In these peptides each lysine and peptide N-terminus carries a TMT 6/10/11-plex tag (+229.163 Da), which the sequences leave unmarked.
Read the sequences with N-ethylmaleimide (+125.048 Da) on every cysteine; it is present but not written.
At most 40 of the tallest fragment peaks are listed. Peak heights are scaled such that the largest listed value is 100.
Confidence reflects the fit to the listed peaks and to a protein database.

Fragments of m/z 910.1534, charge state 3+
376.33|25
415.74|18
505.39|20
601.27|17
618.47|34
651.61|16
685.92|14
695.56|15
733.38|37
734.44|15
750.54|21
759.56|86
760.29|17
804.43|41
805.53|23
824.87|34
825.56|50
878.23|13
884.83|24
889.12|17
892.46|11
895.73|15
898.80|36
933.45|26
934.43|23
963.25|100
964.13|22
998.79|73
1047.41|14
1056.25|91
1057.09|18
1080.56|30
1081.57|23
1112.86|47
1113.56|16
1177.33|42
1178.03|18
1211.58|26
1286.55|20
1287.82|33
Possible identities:
* QKDEQLTSEMFEADLEK	99%
Modified residues: only the fixed ones
Elemental formula: C110[13C]12H197N24[15N]3O40S
Monoisotopic mass: 2727.4245 Da
Explained intensity: 73%
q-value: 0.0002
Protein: G kinase-anchoring protein 1 (Gkap1, Q9JMB0)
Protein positions: 116-132
Order taken from the database: Q1-D3, E4-T7, S8-E9
Marked peaks: 963.25 is b(12)++; 1056.25 is b(14)++; 759.56 is b(9)++; 998.79 is b(13)++; 1112.86 is b(15)++; 1177.33 is b(16)++; 804.43 is y(5)+; 733.38 is y(4)+; 898.80 is b(11)++; 618.47 is y(3)+; 824.87 is b(10)++; 1080.56 is y(7)+; 933.45 is y(6)+; 1211.58 is y(8)+; 376.33 is y(1)+; 1081.57 is y(7)+ isotope; 805.53 is y(5)+ isotope; 750.54 is b(9)-H2O++; 505.39 is y(2)+; 415.74 is b(3)++; 601.27 is y(3)-NH3+ or b(6)++; 651.61 is b(7)++; 734.44 is y(4)+ isotope; 685.92 is b(8)-H2O++

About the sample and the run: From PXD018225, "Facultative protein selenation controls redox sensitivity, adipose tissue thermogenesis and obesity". Sample origin: Mus musculus. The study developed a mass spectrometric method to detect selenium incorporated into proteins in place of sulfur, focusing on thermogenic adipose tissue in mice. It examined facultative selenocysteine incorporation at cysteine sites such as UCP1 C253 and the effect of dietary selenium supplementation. The proteins were cleaved with trypsin. Acquisition: CID on LTQ Orbitrap Velos. MS2 resolution: low (0.5 m/z tolerance).